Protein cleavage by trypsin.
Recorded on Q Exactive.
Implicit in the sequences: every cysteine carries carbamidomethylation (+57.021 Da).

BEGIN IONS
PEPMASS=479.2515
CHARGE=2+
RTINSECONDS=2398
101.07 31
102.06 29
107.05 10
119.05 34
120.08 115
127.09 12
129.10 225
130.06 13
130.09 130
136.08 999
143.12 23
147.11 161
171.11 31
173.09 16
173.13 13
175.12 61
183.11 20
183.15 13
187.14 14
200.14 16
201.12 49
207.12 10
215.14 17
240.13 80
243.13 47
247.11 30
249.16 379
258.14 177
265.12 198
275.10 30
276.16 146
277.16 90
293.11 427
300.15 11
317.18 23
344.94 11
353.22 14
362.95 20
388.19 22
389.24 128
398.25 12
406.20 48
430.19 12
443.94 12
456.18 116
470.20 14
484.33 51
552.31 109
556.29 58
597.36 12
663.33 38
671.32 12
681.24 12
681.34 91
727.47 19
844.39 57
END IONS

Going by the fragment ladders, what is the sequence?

Given a precursor m/z of 479.2515 and a charge of 2+, the neutral mass equals 956.488 Da.

y series read C-terminus first; origin at water plus a proton (19.018):
y1 147.11: +128.09 = K
y2 276.16: +129.05 = E
y3 389.24: +113.08 = L/I
y4 552.31: +163.07 = Y
y5 681.34: +129.03 = E
From: last y ion; to: whole peptide (MH+); difference: 276.16 = possibly L/I + Y

b series (read from the N-terminus; start 1.007, a proton):
b2 277.16: +276.15 = possibly L/I + Y
b3 406.20: +129.04 = E

What the steps support is <gap 276.15>EYLEK; they leave the rest open. L is written for L/I.

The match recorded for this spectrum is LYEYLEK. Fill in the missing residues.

LY accounts for the 276.15 gap (calc. 276.147).
The whole peptide comes to 956.485 Da, against 956.488 measured.

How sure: firm, 99%
Fragment assignments:
147.11: y(1) +K
276.16: y(2) +E
389.24: y(3) +L
552.31: y(4) +Y
681.34: y(5) +E
277.16: b(2) +LY
406.20: b(3) +E
129.10: y(1)-H2O
130.09: y(1)-NH3
258.14: y(2)-H2O
388.19: b(3)-H2O
249.16: a(2)
215.14: internal LE-CO
243.13: internal LE
265.12: internal YE-CO
275.10: internal YE-H2O
293.11: internal YE
456.18: internal YEY
102.06: imm. E
136.08: imm. Y